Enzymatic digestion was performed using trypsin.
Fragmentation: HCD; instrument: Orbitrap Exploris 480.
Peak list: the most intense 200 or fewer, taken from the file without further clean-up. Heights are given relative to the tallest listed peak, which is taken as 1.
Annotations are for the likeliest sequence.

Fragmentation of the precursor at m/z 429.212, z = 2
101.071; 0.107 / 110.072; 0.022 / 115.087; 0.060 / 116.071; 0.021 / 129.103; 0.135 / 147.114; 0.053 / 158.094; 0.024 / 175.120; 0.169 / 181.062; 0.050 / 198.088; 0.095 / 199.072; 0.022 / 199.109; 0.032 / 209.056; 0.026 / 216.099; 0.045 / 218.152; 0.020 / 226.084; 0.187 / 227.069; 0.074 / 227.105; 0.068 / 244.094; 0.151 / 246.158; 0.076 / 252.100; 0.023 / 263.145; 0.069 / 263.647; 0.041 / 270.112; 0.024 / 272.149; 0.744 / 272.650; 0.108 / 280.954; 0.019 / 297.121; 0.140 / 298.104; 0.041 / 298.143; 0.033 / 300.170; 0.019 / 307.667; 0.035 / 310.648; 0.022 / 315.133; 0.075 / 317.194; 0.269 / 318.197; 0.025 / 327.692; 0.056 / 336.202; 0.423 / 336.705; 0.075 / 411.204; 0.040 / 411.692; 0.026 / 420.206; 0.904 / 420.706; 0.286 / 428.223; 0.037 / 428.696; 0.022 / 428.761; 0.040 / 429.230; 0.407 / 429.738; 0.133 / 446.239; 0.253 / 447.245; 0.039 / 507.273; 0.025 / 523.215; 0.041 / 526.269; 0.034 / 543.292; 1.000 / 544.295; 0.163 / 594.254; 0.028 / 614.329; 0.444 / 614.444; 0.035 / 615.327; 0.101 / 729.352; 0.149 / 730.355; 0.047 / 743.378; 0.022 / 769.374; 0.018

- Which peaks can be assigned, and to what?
  - 543.292: y(5)
- 420.206: prec-H2O 2+
- 272.149: y(5) 2+
- 614.329: y(6)
- 420.706: prec-H2O 2+ isotope
- 317.194: y(3)
- 446.239: y(4)
- 226.084: b(2)-H2O
- 175.120: y(1)
- 544.295: y(5) isotope
- 244.094: b(2)
- 729.352: y(7)
- 297.121: b(3)-H2O
- 272.650: y(5) 2+ isotope
- 101.071: a(1)
- 615.327: y(6) isotope
- 246.158: y(2)
- 315.133: b(3)
- 227.069: b(2)-NH3
- 263.145: y(5)-H2O 2+
- 227.105: int. PE
- 730.355: y(7) isotope
- 216.099: a(2)
- 298.104: b(3)-NH3
- 263.647: y(5)-H2O 2+ isotope
- 523.215: b(5)-H2O
- 447.245: y(4) isotope
- 307.667: y(6) 2+
- 526.269: y(5)-NH3
- 298.143: int. APE
- 199.109: int. PE-CO
- 594.254: b(6)-H2O
- 318.197: y(3) isotope
- 158.094: y(1)-NH3
- 300.170: y(3)-NH3

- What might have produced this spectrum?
  QDAPEAAR
Confidence: 0.99
Competing matches: n/a

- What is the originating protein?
  FadR family transcriptional regulator (C3Y92_07895, A0A4P6HJV7, Solidesulfovibrio carbinolicus), residues 206 to 213.